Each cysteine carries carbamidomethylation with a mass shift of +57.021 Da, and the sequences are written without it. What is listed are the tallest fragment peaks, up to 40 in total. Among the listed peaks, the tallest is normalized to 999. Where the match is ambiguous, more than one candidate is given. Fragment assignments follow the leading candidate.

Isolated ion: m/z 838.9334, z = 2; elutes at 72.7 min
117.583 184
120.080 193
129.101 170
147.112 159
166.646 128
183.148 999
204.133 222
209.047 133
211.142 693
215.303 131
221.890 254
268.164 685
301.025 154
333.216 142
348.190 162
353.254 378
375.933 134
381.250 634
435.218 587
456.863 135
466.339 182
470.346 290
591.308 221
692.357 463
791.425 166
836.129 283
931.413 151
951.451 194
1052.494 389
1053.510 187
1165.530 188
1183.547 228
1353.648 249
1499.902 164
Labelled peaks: 183.148 a2+ | 211.142 b2+ | 268.164 int PLG | 381.250 b4+ | 435.218 y5+ | 692.357 y8+ | 1052.494 y11+ | 353.254 a4+ | 1353.648 y14+ | 1183.547 y12+ | 204.133 y2+ | 591.308 y7+ | 951.451 y10+ | 1165.530 y12-H2O+ | 129.101 y1-H2O+ | 791.425 y9+ | 348.190 y4+ | 147.112 y1+
Candidate: IPLGLMTCVTGVSGSGK (prob. 99%)
Molecular formula: C71H125N19O23S2 | Theoretical neutral mass: 1675.8637 Da | Precursor error: -6.8 ppm | Cleavages seen: 13 of 16 | Organism: Nitrospira moscoviensis | Observed mass: 1675.852 Da

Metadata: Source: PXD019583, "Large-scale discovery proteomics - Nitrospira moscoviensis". The sample comes from Nitrospira moscoviensis. Sample conditions: run type: fraction series; strain: M-1; genome: NZ_CP011801.1; material: cells; medium: NOB mineral salts medium with nitrite; setting: membrane bioreactor, steady state; extract: soluble protein fraction, high pH reversed-phase fractionated; fraction: high pH fraction 8. Proteolysis: trypsin. Spectra from Q Exactive.